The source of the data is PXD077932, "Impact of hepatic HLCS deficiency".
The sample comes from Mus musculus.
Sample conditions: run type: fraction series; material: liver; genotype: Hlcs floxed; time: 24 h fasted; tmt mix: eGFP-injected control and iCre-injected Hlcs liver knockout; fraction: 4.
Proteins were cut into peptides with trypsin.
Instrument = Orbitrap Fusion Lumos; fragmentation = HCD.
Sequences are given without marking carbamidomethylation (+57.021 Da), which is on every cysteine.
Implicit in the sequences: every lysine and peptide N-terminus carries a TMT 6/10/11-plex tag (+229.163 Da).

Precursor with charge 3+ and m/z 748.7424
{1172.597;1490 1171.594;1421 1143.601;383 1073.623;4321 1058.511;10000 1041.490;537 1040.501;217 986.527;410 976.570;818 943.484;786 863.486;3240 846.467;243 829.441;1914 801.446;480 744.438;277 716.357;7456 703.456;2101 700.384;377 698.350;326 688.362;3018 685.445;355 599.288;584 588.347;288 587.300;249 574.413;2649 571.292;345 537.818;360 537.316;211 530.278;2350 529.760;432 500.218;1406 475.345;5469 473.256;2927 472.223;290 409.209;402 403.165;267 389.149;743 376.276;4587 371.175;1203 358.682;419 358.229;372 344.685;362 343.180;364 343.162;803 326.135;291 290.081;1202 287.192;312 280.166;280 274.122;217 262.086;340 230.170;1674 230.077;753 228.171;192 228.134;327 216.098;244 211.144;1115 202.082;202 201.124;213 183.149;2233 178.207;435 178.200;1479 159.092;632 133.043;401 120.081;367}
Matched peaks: y1 +K = 376.276, y2 +V = 475.345, y3 +V = 574.413, y4 +E = 703.456, y5 +C = 863.486, y6 +L = 976.570, y7 +P = 1073.623, y7++ = 537.316, b1 +G = 287.192, b2 +A = 358.229, b3 +D = 473.256, b4 +G = 530.278, b5 +W = 716.357, b6 +I = 829.441, b7 +N = 943.484, b8 +D = 1058.511, b9 +I = 1171.594, y4-H2O = 685.445, y5-NH3 = 846.467, b5-H2O = 698.350, b8-H2O = 1040.501, b8-NH3 = 1041.490, a5 = 688.362, a6 = 801.446, a9 = 1143.601, int IP-CO = 183.149, int ND-CO = 202.082, int IP = 211.144, int IN = 228.134, int ND = 230.077, int CE-CO = 262.086, int LC = 274.122, int CE = 290.081, int IND = 343.162, int PLC = 371.175, int CEV = 389.149, int LCE = 403.165, int DGWI = 472.223, int PLCE = 500.218, int PLCEV = 599.288, immonium C(cam) = 133.043, immonium W = 159.092, whole tag = 230.170, b9 isotope = 1172.597
Likeliest peptide: GADGWINDIPLCEVVK
Est. probability: 99%
Mods: only the fixed ones
Formula: C95[13C]8H164N22[15N]2O29S
Share of listed intensity explained: 90%
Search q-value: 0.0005
Protein match: Complement factor H (Cfh, P06909)
Taxon: Mus musculus
Precursor neutral mass: 2243.205 Da
Termini: one end was not made by the enzyme
Residues whose order the peaks leave open: none